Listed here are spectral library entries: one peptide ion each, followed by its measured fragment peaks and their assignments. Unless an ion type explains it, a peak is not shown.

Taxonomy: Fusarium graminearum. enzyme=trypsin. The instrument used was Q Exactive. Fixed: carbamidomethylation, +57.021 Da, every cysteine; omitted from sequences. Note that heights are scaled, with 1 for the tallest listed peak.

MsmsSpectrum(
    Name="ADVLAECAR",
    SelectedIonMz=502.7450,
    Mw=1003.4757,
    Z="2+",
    peaks={72.0817: (1.00, "immonium V"), 84.0453: (0.03, "immonium E-H2O"), 86.0973: (0.28, "immonium L/I"), 133.0436: (0.03, "immonium C(cam)"), 157.1342: (0.02, "internal LA-CO"), 158.0927: (0.02, "y1-NH3"), 159.0768: (0.08, "a2"), 175.1193: (0.10, "y1"), 185.1288: (0.04, "internal LA"), 185.1655: (0.14, "internal VL-CO"), 187.0719: (0.18, "b2"), 187.1085: (0.05, "internal DV-CO"), 201.0879: (0.02, "internal AE"), 213.1608: (0.06, "internal VL"), 215.1043: (0.03, "internal DV"), 229.1302: (0.03, "y2-NH3"), 246.1558: (0.03, "y2"), 258.1459: (0.07, "a3"), 268.1309: (0.02, "b3-H2O"), 286.1407: (0.30, "b3"), 290.0816: (0.02, "internal EC"), 361.1192: (0.03, "internal AEC"), 381.2141: (0.02, "b4-H2O"), 389.1612: (0.06, "y3-NH3"), 406.1872: (0.15, "y3"), 518.2030: (0.02, "y4-NH3"), 535.2320: (0.24, "y4"), 588.2543: (0.02, "y5-H2O"), 589.2423: (0.02, "y5-NH3"), 606.2682: (0.85, "y5"), 702.3235: (0.02, "y6-NH3"), 719.3533: (0.60, "y6"), 818.4224: (0.11, "y7")}
)
Conf.: 99%

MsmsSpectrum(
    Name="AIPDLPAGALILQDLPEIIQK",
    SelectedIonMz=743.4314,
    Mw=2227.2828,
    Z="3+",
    peaks={157.1340: (0.89, "a2"), 185.1292: (0.56, "b2"), 226.1184: (0.11, "internal PAG"), 242.1502: (0.12, "internal GAL"), 275.1714: (0.15, "y2"), 297.1556: (0.21, "internal PAGA"), 298.2129: (0.15, "internal ALI"), 326.1717: (0.25, "internal IPD"), 340.1877: (0.41, "internal LPE"), 357.1784: (0.26, "internal LQD"), 388.2567: (0.24, "y3"), 397.2115: (0.13, "b4"), 410.2404: (0.26, "internal PAGAL"), 494.2616: (0.12, "internal PDLPA"), 501.3416: (0.17, "y4"), 523.3256: (0.15, "internal PAGALI"), 707.4088: (0.14, "a8"), 717.3854: (0.17, "b8-H2O"), 727.4336: (1.00, "y6"), 735.4079: (0.86, "b8"), 840.5200: (0.30, "y7"), 955.5488: (0.34, "y8"), 1083.6040: (0.30, "y9"), 1196.7046: (0.17, "y10")}
)
Conf.: 95%

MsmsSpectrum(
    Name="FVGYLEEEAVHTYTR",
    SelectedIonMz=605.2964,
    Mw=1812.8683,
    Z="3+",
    peaks={136.0762: (0.28, "immonium Y"), 175.1195: (0.09, "y1"), 193.0977: (0.27, "internal GY-CO"), 215.1395: (0.10, "internal LE-CO"), 219.1498: (1.00, "a2"), 221.0926: (0.24, "internal GY"), 241.0829: (0.06, "internal EE-H2O"), 243.1344: (0.16, "internal LE"), 247.1447: (0.25, "b2"), 259.0934: (0.07, "internal EE"), 259.1414: (0.03, "y2-NH3"), 276.1676: (0.05, "y2"), 304.1666: (0.11, "b3"), 320.1617: (0.04, "internal VGY"), 334.1770: (0.11, "internal GYL"), 339.1725: (0.06, "y5(2+)"), 372.1779: (0.06, "internal LEE"), 388.1360: (0.03, "internal EEE"), 424.2265: (0.03, "y7(2+)"), 439.2325: (0.15, "y3"), 459.1732: (0.03, "internal EEEA"), 463.2214: (0.03, "internal GYLE"), 488.7465: (0.04, "y8(2+)"), 540.2798: (0.27, "y4"), 544.2656: (0.07, "y9-H2O(2+)"), 553.2640: (0.05, "y9(2+)"), 608.7845: (0.10, "y10-H2O(2+)"), 617.7907: (0.12, "y10(2+)"), 659.3284: (0.05, "y5-H2O"), 660.3173: (0.05, "y5-NH3"), 665.3233: (0.03, "y11-H2O(2+)"), 674.3268: (0.12, "y11(2+)"), 674.8332: (0.15, "y11(2+) isotope"), 677.3389: (0.53, "y5"), 775.3696: (0.04, "y13-H2O(2+)"), 776.4069: (0.27, "y6"), 784.3693: (0.08, "y13(2+)"), 784.8772: (0.12, "y13(2+) isotope"), 847.4443: (0.33, "y7"), 958.4749: (0.03, "y8-H2O"), 976.4874: (0.31, "y8"), 1087.5195: (0.05, "y9-H2O"), 1105.5321: (0.34, "y9"), 1216.5675: (0.05, "y10-H2O"), 1217.5571: (0.06, "y10-NH3"), 1234.5742: (0.32, "y10"), 1347.6648: (0.09, "y11")}
)
Conf.: 99%